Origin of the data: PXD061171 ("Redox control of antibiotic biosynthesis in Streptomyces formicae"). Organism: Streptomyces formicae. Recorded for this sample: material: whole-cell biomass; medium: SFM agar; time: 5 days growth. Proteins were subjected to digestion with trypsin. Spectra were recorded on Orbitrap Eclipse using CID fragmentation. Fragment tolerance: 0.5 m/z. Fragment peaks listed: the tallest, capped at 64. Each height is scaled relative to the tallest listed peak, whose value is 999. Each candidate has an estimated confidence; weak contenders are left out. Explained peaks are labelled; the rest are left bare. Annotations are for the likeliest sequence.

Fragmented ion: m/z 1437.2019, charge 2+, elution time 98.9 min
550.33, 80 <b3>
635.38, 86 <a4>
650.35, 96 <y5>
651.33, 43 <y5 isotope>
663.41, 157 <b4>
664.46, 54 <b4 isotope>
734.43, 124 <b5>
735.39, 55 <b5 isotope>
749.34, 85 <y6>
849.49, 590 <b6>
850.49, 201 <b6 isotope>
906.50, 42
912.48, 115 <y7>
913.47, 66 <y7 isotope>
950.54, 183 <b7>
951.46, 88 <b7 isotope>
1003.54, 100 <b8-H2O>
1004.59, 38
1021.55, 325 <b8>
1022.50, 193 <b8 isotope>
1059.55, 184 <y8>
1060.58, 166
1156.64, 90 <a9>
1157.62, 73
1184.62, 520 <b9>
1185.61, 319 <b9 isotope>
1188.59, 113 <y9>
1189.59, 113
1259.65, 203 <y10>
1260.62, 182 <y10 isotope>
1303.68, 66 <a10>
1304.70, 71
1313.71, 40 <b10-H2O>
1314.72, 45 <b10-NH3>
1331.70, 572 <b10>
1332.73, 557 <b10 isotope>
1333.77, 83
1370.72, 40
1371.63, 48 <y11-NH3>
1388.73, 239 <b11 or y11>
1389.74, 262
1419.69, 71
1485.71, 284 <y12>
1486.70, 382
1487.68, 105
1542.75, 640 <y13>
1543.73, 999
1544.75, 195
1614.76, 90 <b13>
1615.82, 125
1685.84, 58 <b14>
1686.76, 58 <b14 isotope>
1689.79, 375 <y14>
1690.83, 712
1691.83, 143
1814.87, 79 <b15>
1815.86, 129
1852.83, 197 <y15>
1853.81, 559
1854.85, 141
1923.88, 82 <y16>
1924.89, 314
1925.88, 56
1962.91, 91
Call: (tmtpro)-STGIADTAYFGPEAEFYVFDNVR (confident)
Modified residues: a TMTpro tag on the N-terminus; Calculated monoisotopic mass: 2872.3880 Da; Intensity explained: 61%; Bonds covered: 15 of 22; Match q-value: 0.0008; Source protein: Glutamine synthetase (KY5_2186, A0A291Q6Z0); Residues: 118-140; Organism: Streptomyces formicae; Residues whose order the peaks leave open: S1-G3, P12-E13, F19-R23